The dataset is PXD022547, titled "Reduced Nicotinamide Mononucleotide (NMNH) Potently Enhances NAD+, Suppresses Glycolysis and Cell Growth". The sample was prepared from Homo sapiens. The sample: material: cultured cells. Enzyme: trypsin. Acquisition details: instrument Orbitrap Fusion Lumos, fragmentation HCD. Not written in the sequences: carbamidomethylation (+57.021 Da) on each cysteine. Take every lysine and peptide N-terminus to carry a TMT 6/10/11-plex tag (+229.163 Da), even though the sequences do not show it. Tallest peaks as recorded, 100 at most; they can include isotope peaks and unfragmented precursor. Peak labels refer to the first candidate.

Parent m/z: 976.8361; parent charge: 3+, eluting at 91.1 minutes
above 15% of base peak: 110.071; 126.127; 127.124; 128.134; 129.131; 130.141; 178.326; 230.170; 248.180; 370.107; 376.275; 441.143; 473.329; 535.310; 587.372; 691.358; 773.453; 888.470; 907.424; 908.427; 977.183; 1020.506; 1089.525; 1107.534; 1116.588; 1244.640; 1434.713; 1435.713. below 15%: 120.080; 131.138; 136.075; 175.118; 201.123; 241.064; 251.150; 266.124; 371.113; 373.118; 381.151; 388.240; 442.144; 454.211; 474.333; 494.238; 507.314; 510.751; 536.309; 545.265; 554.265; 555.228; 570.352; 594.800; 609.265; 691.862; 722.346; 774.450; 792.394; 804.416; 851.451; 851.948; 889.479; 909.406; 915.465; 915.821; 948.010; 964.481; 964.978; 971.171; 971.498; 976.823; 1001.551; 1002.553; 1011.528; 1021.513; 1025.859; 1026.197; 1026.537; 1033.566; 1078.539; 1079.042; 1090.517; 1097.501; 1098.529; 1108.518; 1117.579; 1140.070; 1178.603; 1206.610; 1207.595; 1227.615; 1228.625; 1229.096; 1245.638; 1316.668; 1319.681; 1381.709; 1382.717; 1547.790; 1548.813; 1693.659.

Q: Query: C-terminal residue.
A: Lysine, K.

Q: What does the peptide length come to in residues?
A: A total of 21 residues.

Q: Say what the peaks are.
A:
imm(H) 110.071
imm(F) 120.080
reporter ion 126.127
reporter ion 127.124
reporter ion 128.134
reporter ion 129.131
reporter ion 130.141
reporter ion 131.138
int. IS 201.123
whole tag 230.170
int. IH 251.150
int. HQ 266.124
int. PCD 373.118
y1 376.275
int. HQD 381.151
b2 388.240
y2 473.329
y2 M+1 474.333
int. DIHQ 494.238
a3 507.314
b3 535.310
b3 M+1 536.309
y3-NH3 570.352
y3 587.372
y9²⁺ 691.358
y9²⁺ M+1 691.862
y4 773.453
y4 M+1 774.450
b5 792.394
y5 888.470
y5 M+1 889.479
b6 907.424
b6 M+1 908.427
b15²⁺ 964.481
b15²⁺ M+1 964.978
precursor-NH3³⁺ 971.171
precursor-NH3³⁺ M+1 971.498
y6 1001.551
y6 M+1 1002.553
b7 1020.506
b7 M+1 1021.513
b17²⁺ 1078.539
b17²⁺ M+1 1079.042
b8-H2O 1089.525
b8 1107.534
y7 1116.588
y17-H2O²⁺ 1140.070
a9 1178.603
b9 1206.610
y8-NH3 1227.615
y8-NH3 M+1 1228.625
y8 1244.640
y8 M+1 1245.638
b10 1319.681
y9 1381.709
y9 M+1 1382.717
b11 1434.713
b11 M+1 1435.713
b12 1547.790

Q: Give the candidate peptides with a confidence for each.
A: GTFPCDISVLDIHQDLDWNPK (confidence 0.99)

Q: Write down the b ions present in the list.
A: b2, b3, b5, b6, b7, b8, b9, b10, b11, b12, b15 and b17.

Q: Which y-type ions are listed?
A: y1, y2, y3, y4, y5, y6, y7, y8 and y9.

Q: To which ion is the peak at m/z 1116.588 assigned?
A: Assignment for m/z 1116.588: y7, i.e. the last 7 residues (DLDWNPK), charge 1+.

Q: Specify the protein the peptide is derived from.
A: Ubiquitin carboxyl-terminal hydrolase 47 (USP47, Q96K76), residues 1277 to 1297.